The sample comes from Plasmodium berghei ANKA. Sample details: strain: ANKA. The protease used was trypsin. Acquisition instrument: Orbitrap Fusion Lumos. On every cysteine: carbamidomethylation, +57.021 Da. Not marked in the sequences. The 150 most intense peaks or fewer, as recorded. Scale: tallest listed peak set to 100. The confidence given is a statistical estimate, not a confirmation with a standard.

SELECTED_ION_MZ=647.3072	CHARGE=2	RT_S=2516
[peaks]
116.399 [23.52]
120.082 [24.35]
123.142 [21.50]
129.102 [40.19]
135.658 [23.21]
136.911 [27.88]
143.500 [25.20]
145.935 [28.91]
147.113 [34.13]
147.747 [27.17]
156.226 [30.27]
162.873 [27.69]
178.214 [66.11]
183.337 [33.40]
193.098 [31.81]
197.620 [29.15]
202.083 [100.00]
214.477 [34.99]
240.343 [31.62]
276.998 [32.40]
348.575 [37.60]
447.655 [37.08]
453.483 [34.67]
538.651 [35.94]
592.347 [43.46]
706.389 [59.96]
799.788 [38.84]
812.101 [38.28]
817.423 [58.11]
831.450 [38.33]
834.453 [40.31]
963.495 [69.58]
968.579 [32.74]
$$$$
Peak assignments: 147.113 [y1]; 592.347 [y5]; 706.389 [y6]; 834.453 [y7]; 963.495 [y8]; 202.083 [b2]; 129.102 [y1-18]; 817.423 [y7-17]; 120.082 [immonium F]
Possible identities: {"SNEEQNAFNIK": 0.99}
Mods: none
Calculated mass: 1292.5997 Da
Backbone bonds with an ion: 6 of 10
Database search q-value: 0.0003
Protein: Alpha/beta hydrolase (PBANKA_1322000, A0A509APL2)
Location: 1047-1057
Organism: Plasmodium berghei
Order taken from the database: S1-N2, A7-I10